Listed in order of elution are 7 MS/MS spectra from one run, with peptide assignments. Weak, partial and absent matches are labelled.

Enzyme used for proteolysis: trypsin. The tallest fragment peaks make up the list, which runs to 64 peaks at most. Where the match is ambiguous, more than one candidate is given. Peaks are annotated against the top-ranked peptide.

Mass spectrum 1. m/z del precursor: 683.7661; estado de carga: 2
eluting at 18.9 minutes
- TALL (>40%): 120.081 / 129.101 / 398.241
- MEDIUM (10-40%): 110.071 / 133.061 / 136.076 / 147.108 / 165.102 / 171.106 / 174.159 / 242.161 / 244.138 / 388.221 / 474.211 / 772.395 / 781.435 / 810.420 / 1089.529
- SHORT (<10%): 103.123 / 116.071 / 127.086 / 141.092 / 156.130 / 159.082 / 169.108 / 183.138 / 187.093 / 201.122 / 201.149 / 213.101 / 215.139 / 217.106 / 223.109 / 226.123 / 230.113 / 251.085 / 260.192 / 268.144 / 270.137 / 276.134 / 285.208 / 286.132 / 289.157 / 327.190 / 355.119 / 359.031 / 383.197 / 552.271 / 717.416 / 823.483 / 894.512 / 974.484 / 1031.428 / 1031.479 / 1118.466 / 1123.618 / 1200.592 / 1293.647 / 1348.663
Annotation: -
Rank 1: unidentified
Neutral mass: 1365.518 Da

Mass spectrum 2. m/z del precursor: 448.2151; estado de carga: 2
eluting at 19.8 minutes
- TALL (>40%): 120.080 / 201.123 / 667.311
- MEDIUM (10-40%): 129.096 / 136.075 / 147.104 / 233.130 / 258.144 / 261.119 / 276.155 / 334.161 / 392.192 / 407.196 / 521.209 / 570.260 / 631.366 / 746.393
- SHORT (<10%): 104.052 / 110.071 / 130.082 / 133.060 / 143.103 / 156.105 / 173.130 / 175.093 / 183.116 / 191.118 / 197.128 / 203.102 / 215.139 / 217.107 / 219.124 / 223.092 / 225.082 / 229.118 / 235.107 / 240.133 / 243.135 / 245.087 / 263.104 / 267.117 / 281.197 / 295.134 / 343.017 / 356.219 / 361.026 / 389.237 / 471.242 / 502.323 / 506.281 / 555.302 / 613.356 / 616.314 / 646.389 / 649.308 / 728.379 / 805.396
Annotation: y2 +EK = 276.155; y3 +M = 407.196; y4 +Y = 570.260; y5 +P = 667.311; y5++ = 334.161; b2 +DI = 229.118; y2-H2O = 258.144; a2 = 201.123; internal PYME = 521.209; Imm-M = 104.052; Imm-Y = 136.075
Rank 1: DIPYMEK [toss-up]
Neutral mass: 894.416 Da

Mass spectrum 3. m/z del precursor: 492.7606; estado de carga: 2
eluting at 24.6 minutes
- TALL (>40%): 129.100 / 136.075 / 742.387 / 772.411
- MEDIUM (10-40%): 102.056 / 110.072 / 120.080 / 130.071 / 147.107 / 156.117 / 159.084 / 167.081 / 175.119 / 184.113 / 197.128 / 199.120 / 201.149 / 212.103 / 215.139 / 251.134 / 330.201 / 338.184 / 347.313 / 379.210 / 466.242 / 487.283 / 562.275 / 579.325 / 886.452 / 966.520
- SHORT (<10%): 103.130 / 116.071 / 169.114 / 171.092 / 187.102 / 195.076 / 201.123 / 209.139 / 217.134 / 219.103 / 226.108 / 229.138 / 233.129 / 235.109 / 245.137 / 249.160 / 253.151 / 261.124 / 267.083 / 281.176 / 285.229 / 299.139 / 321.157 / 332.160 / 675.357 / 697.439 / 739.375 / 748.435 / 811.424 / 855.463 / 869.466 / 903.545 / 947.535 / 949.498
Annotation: y1 +R = 175.119; y2 +Y = 338.184; y3 +Q = 466.242; y4 +L = 579.325; y5 +Y = 742.387; y6 +L = 855.463; y2-NH3 = 321.157; a1 = 102.056; a2 = 215.139; Imm-Y = 136.075
Rank 1: ELYLQYR [near certain]
Precursor mass error: -1.0 ppm
Neutral mass: 983.507 Da

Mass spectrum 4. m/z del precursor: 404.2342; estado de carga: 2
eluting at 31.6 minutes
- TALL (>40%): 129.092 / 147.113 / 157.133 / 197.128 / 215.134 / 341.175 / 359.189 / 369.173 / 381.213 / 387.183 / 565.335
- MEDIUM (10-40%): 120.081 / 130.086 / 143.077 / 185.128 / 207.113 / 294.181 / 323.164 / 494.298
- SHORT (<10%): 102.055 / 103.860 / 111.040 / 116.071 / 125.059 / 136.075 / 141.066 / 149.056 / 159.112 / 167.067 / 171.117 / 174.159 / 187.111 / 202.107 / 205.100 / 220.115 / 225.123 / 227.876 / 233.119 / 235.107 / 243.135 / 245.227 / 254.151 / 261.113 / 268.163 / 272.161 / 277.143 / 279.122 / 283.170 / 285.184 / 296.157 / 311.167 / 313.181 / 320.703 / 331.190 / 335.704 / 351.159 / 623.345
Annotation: y1 +K = 147.113; y2 +F = 294.181; y3 +S = 381.213; y4 +I = 494.298; y5 +A = 565.335; y5++ = 283.170; b2 +EI = 243.135; y1-NH3 = 130.086; b2-H2O = 225.123; b3-H2O = 296.157; a1 = 102.055; internal AIS-H2O = 254.151; internal AIS = 272.161; Imm-F = 120.081
Rank 1: EIAISFK [likely]
Neutral mass: 806.454 Da

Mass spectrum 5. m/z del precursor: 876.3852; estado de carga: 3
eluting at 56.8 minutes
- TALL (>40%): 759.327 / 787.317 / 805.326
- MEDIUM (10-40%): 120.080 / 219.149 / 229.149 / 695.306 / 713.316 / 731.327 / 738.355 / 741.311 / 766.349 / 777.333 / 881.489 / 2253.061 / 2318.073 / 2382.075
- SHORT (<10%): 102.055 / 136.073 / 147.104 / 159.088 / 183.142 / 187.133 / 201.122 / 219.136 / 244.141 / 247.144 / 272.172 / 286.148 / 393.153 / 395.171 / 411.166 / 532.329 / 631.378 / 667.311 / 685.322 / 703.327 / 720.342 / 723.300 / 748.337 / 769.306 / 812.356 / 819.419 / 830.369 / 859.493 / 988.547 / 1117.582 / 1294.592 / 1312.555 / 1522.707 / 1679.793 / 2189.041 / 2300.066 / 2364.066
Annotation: -
Rank 1: unknown
Neutral mass: 2626.134 Da

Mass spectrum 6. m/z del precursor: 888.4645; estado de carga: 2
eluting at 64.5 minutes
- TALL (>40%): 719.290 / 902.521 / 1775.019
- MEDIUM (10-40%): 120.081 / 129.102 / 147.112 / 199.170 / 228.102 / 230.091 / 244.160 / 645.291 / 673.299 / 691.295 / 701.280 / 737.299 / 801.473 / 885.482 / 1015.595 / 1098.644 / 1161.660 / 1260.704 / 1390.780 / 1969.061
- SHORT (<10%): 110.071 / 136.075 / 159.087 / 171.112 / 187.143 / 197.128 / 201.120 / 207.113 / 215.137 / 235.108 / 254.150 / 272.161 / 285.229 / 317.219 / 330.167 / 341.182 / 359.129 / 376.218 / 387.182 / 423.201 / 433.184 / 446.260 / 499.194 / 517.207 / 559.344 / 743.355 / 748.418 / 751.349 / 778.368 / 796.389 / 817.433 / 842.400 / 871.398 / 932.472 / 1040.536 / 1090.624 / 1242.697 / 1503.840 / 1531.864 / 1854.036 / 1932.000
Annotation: -
Rank 1: unknown
Neutral mass: 1774.914 Da

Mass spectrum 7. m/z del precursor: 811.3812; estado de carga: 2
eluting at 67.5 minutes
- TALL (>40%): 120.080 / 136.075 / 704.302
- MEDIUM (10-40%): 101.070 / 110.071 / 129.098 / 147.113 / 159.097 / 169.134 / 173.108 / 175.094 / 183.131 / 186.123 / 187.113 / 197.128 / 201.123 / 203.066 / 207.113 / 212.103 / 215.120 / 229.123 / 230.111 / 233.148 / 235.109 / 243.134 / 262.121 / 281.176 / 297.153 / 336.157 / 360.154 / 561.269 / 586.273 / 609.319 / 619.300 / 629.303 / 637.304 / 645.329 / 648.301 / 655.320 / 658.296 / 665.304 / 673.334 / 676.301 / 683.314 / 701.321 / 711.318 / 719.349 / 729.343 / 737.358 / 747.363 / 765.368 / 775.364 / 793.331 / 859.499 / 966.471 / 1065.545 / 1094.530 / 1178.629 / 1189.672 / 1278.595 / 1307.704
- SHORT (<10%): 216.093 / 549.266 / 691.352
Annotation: -
Rank 1: no peptide assigned
Neutral mass: 1620.748 Da